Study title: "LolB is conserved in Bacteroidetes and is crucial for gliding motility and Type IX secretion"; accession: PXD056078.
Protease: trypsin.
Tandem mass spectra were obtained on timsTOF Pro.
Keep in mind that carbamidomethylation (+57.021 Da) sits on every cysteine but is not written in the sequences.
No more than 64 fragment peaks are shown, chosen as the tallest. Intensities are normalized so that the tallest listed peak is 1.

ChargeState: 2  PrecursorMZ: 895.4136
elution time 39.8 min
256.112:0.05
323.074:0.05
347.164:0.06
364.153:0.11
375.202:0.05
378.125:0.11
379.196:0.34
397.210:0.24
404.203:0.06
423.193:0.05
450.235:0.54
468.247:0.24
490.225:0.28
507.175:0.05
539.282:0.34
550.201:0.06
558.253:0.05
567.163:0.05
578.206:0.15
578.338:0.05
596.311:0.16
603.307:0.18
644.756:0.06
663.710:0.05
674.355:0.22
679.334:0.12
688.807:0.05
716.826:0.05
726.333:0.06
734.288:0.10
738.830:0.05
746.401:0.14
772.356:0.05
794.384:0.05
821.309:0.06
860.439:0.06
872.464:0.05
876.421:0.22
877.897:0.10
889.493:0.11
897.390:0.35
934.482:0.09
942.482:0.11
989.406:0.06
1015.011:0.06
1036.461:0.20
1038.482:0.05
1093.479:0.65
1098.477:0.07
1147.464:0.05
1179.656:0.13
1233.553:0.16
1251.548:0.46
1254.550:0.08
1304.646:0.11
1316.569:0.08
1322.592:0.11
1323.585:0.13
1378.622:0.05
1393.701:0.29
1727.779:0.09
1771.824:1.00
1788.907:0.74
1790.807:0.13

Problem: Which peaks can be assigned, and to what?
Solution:
mz,ion
375.202,y3 +AER
490.225,y4 +D
603.307,y5 +L
674.355,y6 +A
876.421,y8 +MA
1036.461,y9 +C
1093.479,y10 +G
1251.548,y12 +GT
1322.592,y13 +A
397.210,b4
468.247,b5 +A
539.282,b6 +A
596.311,b7 +G
1233.553,y12-H2O
688.807,y14-NH3++
738.830,y15-H2O++
379.196,b4-H2O
450.235,b5-H2O
679.334,b8-H2O
897.390,b10-NH3
1098.477,b12-H2O
1323.585,y13 isotope

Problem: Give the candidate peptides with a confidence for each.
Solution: [-17.0265]-QAITAAGTGCMAALDAER
Probability: 99%
Other possibilities: none close